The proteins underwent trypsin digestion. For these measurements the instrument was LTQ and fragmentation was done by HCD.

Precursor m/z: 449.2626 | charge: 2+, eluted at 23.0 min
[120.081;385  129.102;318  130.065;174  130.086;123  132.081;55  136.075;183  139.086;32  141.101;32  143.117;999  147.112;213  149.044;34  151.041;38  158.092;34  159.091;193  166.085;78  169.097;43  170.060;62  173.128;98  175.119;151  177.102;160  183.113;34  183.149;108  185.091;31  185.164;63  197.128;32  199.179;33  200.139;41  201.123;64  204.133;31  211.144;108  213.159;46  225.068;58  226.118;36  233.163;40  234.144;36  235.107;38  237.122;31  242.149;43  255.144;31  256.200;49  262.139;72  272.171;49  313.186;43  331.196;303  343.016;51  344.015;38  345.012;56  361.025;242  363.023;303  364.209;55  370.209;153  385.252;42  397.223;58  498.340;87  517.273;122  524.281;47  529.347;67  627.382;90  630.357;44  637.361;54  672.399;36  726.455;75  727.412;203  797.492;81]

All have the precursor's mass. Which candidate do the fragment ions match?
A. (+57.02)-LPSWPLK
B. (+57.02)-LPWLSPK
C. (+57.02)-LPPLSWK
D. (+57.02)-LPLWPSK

D fits best. b and y ions matched in the spectrum: 5 for A, 5 for B, 4 for C and 7 for D.

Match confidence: strong, 90%
Peak labels: 143.117: a1, 129.102: y1-H2O, 331.196: y3, 147.112: y1, 727.412: y6, 159.091: immonium W, 130.086: y1-NH3, 517.273: y4, 397.223: internal PLW, 364.209: y6(2+), 630.357: y5, 313.186: y3-H2O, 234.144: y2